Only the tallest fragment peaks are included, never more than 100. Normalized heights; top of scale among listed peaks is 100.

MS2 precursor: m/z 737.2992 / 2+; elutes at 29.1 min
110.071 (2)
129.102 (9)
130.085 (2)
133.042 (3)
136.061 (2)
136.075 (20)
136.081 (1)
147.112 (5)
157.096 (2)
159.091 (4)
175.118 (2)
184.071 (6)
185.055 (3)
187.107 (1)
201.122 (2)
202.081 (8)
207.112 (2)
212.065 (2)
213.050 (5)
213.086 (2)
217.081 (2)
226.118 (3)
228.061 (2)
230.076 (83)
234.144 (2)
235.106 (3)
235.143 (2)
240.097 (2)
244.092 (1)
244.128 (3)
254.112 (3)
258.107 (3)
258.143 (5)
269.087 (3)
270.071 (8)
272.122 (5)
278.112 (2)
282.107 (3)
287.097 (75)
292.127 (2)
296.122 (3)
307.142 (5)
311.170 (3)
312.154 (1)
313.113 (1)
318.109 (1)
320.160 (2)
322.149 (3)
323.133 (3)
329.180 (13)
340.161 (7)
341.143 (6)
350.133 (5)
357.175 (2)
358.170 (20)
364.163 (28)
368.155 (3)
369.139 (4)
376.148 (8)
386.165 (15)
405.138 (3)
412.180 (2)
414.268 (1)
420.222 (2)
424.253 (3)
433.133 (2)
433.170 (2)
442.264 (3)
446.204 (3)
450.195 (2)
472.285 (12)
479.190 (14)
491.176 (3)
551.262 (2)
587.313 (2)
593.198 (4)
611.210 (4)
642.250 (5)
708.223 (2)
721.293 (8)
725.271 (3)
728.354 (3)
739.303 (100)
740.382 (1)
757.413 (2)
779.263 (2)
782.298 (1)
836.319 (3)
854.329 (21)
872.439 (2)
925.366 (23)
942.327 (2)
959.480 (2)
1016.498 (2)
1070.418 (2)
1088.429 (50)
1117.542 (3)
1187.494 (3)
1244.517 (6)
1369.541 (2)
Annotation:
  147.112 y1 +K
  307.142 y2 +C[+57.0215]
  364.163 y3 +G
  479.190 y4 +D
  642.250 y5 +Y
  739.303 y6 +P
  854.329 y7 +D
  925.366 y8 +A
  1088.429 y9 +Y
  1187.494 y10 +V
  1244.517 y11 +G
  230.076 b2 +ND
  287.097 b3 +G
  386.165 b4 +V
  129.102 y1-H2O
  130.085 y1-NH3
  721.293 y6-H2O
  836.319 y7-H2O
  1070.418 y9-H2O
  212.065 b2-H2O
  213.050 b2-NH3
  269.087 b3-H2O
  270.071 b3-NH3
  368.155 b4-H2O
  369.139 b4-NH3
  202.081 a2
  358.170 a4
  157.096 GV internal
  207.112 YA-CO internal
  213.086 DP internal
  235.106 YA internal
  272.122 DGV internal
  320.160 GVY internal
  350.133 YAD internal
  376.148 DPY internal
  433.170 PYDG internal
  491.176 DPYD internal
  593.198 PYDGC[+57.0215] internal
  133.042 imm(C(cam))
  136.075 imm(Y)
Matches:
  NDGVYADPYDGC[+57.0215]K (confidence 99%)
PTMs: carbamidomethylation on C12; Theoretical neutral mass: 1472.5878 Da; Precursor mass error: -2.7 ppm; Cleavages seen: 11 of 12; Stretches of unproven order: N1-D2

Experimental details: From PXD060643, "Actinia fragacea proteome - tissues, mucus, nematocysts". The specimen is from Actinia fragacea. SDT lysis with sonication (tissues homogenised), FASP with trypsin digestion, C18 desalting; nano-LC-MS/MS on PepMap C18 column, Q Exactive HF, positive mode, data-dependent top-15 acquisition. Proteins were cut into peptides with trypsin. Instrument of acquisition: Q Exactive HF.